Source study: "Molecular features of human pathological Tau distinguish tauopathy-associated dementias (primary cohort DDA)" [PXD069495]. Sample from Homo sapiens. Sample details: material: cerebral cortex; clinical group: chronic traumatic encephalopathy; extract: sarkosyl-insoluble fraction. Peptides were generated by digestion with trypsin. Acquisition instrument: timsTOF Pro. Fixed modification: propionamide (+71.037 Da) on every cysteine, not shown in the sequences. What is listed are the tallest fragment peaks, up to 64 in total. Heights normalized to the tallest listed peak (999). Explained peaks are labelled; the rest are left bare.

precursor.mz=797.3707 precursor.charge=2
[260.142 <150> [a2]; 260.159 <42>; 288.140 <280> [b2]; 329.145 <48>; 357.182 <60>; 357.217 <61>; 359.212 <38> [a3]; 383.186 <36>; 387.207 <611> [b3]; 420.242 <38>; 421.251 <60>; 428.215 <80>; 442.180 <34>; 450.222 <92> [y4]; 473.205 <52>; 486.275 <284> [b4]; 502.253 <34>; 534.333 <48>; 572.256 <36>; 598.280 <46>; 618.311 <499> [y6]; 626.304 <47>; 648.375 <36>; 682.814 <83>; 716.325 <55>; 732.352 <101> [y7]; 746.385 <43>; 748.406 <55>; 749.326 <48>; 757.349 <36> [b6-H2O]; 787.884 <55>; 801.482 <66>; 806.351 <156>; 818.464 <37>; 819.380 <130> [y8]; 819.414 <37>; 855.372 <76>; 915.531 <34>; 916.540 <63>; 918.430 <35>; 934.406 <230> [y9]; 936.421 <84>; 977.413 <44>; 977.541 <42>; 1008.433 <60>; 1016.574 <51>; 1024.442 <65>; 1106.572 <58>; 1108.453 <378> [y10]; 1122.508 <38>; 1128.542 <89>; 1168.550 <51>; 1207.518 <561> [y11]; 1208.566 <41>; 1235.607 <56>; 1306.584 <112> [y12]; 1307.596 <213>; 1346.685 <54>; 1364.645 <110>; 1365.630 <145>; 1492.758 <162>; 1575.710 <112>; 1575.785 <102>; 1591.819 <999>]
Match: CLVVCDSNPATDSK, 99%
Modified residues: only the fixed ones
Backbone bonds with an ion: 8 of 13
From protein: Cerebellin-4 (CBLN4, Q9NTU7)
Taxon: Homo sapiens
Neutral mass: 1592.727 Da